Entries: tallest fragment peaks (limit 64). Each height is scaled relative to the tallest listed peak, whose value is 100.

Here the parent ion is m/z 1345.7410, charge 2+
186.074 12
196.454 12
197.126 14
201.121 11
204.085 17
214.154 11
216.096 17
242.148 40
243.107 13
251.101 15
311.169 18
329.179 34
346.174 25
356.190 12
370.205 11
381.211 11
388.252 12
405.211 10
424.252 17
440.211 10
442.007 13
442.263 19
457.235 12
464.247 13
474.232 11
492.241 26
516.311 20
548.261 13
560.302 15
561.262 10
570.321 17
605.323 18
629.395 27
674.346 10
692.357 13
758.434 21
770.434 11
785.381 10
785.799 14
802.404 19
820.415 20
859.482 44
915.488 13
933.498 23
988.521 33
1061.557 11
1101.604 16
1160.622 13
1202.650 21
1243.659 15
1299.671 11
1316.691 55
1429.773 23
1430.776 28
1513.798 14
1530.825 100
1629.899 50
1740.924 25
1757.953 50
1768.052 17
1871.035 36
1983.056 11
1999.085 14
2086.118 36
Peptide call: YSLQLSQLQVTINTLETELQQLK
Posterior probability: 90%
Calculated mass: 2689.4538 Da | Share of listed intensity explained: 80% | Bond coverage: 18 of 22 | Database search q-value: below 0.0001 | Protein: Keratin 99 (LOC115581206, A0A671TU92) | Protein positions: 418-440 | Residues the ladder does not order: Y1-S2, L3-Q4, Q21-K23
Fragment annotation: 1530.825: y_13; 1316.691: y_11; 1629.899: y_14; 1757.953: y_15; 859.482: y_7; 242.148: internal LQ; 2086.118: y_18; 1871.035: y_16; 329.179: internal SLQ; 988.521: y_8; 1430.776: y_12 13C; 629.395: y_5; 492.241: b_4; 1740.924: y_15-NH3; 346.174: b_3-H2O; 933.498: b_8; 1429.773: y_12; 758.434: y_6; 1202.650: y_10; 820.415: b_7; 516.311: y_4; 442.263: internal SLQL; 802.404: b_7-H2O; 605.323: b_5; 311.169: internal SLQ-H2O; 216.096: internal SQ; 1101.604: y_9; 1243.659: b_11-H2O; 251.101: b_2; 1513.798: y_13-NH3; 1999.085: y_17; 1160.622: b_10; 915.488: b_8-H2O; 692.357: b_6; 464.247: a_4; 388.252: y_3; 457.235: internal QLSQ; 214.154: internal LQ-CO; 1299.671: y_11-NH3; 474.232: b_4-H2O; 370.205: internal QLQ; 1061.557: b_9; 201.121: internal SL; 674.346: b_6-H2O

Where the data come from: organism=Sparus aurata. Gilthead seabream were exposed to mild and more intense levels of different stressors (overcrowding, repeated net-handling, hypoxia) in triplicate tanks, with four fish per tank sampled. Skin mucus proteomes were profiled by shotgun proteomics to find minimally invasive stress biomarkers and stress-related pathway changes. Experimental condition: material: skin mucus; treatment: hypoxia. The protease here was trypsin. For these measurements the instrument was Q Exactive.